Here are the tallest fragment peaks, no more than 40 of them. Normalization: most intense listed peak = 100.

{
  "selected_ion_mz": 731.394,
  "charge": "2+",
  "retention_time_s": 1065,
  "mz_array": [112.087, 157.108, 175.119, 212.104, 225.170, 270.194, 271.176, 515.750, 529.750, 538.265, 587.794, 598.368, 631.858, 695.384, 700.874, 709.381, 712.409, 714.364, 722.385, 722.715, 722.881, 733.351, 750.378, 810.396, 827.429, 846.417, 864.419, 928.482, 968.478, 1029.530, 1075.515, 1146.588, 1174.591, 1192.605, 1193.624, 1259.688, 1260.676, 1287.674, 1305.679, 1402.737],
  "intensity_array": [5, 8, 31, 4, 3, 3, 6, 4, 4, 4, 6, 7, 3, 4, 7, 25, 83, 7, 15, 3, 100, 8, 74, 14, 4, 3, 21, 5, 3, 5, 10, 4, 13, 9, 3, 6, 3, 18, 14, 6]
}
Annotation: imm. R-NH3 = 112.09, y1-H2O = 157.11, y1 = 175.12, internal NP = 212.10, b2 = 270.19, y2-NH3 = 271.18, b9-NH3++ = 529.75, b9++ = 538.27, b10++ = 587.79, y5 = 598.37, y6-NH3 = 695.38, y6 = 712.41, precursor-H2O++ = 722.39, precursor-NH3++ = 722.88, b6-NH3 = 733.35, b6 = 750.38, y7 = 827.43, b7-H2O = 846.42, b7 = 864.42, y8 = 928.48, y9 = 1029.53, b9 = 1075.52, a10 = 1146.59, b10 = 1174.59, y10 = 1192.61, b11 = 1287.67, y11 = 1305.68
Best candidate: RLYTTDNPNVLR
How sure: confident
Elemental formula: C63H104N20O20 | Calculated mass: 1460.7736 Da | Matched intensity: 84% | Bonds covered: 10 of 11 | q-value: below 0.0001 | From protein: Phosphoribosylaminoimidazole-succinocarboxamide synthase (purC, B2UP00) | Protein's organism: Akkermansia muciniphila | Residues whose order the peaks leave open: P8-N9

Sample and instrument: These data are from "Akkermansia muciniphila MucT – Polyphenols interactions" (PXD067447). Species sampled: Akkermansia muciniphila ATCC BAA-835. Experimental condition: strain: MucT (ATCC BAA-835); material: cells; medium: basal medium; treatment: vehicle control; time: 21 h. Proteins were cut into peptides with trypsin. The measurements used Orbitrap Exploris 480 as the mass spectrometer and HCD for fragmentation.